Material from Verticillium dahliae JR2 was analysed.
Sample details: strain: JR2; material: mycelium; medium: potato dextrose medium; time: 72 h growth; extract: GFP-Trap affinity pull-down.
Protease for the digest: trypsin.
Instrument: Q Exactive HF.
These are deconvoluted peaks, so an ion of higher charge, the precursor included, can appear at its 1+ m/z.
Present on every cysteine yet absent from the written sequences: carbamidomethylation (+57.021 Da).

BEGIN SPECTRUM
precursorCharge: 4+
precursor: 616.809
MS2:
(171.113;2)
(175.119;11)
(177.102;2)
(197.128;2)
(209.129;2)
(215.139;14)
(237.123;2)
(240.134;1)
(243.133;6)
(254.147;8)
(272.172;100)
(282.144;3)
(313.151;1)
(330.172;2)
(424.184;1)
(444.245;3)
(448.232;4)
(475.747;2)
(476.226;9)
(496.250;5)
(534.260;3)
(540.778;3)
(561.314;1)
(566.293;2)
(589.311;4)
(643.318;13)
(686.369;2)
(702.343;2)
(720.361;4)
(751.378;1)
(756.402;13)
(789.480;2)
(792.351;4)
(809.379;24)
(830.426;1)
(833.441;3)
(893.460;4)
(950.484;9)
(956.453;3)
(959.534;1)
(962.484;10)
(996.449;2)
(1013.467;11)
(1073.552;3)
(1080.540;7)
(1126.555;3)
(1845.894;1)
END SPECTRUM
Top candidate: unassigned